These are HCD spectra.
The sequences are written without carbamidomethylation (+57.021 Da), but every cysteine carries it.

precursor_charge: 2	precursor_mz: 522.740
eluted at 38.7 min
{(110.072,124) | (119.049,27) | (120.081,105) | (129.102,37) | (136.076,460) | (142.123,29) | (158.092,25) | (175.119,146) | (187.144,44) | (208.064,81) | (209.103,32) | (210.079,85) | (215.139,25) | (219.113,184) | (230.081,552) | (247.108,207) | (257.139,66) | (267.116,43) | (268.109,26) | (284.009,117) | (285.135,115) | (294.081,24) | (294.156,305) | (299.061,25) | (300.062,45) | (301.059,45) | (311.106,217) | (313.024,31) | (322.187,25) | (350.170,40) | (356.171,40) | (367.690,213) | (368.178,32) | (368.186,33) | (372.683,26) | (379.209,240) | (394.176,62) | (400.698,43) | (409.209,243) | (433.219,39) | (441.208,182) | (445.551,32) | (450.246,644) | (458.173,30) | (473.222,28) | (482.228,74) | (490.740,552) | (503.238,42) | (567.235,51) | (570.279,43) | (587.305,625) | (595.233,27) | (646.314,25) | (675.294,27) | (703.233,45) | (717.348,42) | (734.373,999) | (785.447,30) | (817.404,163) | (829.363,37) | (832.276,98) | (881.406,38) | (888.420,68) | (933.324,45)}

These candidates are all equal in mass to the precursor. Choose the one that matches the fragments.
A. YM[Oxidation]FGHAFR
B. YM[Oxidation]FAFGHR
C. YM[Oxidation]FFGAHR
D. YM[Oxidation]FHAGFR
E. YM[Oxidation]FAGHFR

Option D. Number of matched b and y ions: 10 for A, 9 for B, 9 for C, 13 for D and 10 for E.

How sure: very high
Ion assignments: [(110.072, "Imm-H"), (120.081, "Imm-F"), (136.076, "Imm-Y"), (158.092, "y1-NH3+"), (175.119, "y1+"), (209.103, "internal-HA"), (247.108, "b2-CH4SO+"), (257.139, "internal-FH-CO"), (285.135, "internal-FH"), (294.156, "y5++"), (311.106, "b2+"), (322.187, "y2+"), (356.171, "internal-FHA"), (367.690, "y6++"), (379.209, "y3+"), (394.176, "b3-CH4SO+"), (409.209, "y7-CH4SO++"), (433.219, "y4-NH3+"), (441.208, "y7++"), (450.246, "y4+"), (458.173, "b3+"), (490.740, "parent-CH4SO++"), (567.235, "a4+"), (570.279, "y5-NH3+"), (587.305, "y5+"), (595.233, "b4+"), (717.348, "y6-NH3+"), (734.373, "y6+"), (881.406, "y7+")]